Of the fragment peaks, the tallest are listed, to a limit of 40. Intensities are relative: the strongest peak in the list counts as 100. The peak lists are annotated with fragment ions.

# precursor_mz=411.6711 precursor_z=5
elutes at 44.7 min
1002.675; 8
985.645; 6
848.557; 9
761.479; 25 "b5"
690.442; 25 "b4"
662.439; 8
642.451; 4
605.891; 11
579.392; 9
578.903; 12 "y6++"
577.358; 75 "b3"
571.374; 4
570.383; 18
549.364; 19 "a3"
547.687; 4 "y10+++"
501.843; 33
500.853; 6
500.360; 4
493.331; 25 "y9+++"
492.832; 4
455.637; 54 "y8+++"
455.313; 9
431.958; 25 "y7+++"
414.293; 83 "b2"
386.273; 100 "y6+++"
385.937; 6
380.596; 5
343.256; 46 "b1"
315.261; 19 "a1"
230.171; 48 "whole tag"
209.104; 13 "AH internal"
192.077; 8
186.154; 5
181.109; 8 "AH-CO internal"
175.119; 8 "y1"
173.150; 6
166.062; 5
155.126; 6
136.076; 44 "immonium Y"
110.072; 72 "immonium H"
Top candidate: (+229.16)-LAYIAHPK(+229.16)LGK(+229.16)R
How sure: 99%
PTMs: a TMT 6/10/11-plex tag on the N-terminus, a TMT 6/10/11-plex tag on K8 and a TMT 6/10/11-plex tag on K11 | Theoretical neutral mass: 2053.3133 Da | Error: +2.8 ppm | Intensity explained: 81% | Cleavages seen: 7 of 11

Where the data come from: Species in the dataset: Homo sapiens and Rattus norvegicus. The enzyme used for digestion was Arg-C. Run on Orbitrap Fusion Lumos, fragmented with HCD.